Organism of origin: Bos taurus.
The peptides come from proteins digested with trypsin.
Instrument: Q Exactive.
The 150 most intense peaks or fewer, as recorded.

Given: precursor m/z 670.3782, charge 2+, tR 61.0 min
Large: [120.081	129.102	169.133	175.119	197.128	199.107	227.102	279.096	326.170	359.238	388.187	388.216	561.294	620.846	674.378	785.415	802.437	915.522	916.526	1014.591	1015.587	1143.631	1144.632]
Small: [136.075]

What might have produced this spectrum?
VPEVLQLSDALR
Confidence: 0.99
Could also be: nothing close

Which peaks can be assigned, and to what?
915.522 → y8
326.170 → b3
227.102 → int. PE
1014.591 → y9
802.437 → y7
674.378 → y6
916.526 → y8+i
1143.631 → y10
359.238 → y3
1015.587 → y9+i
561.294 → y5
785.415 → y7-NH3
169.133 → a2
199.107 → int. PE-CO
197.128 → b2
1144.632 → y10+i
175.119 → y1
620.846 → y11^2

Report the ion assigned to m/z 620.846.
That's y11^2 at m/z 620.846, in other words the last 11 residues (PEVLQLSDALR), charge 2+.

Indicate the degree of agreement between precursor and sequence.
With a calculated m/z of 670.3826, the error comes to -6.6 ppm.

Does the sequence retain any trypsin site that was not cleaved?
The peptide contains none.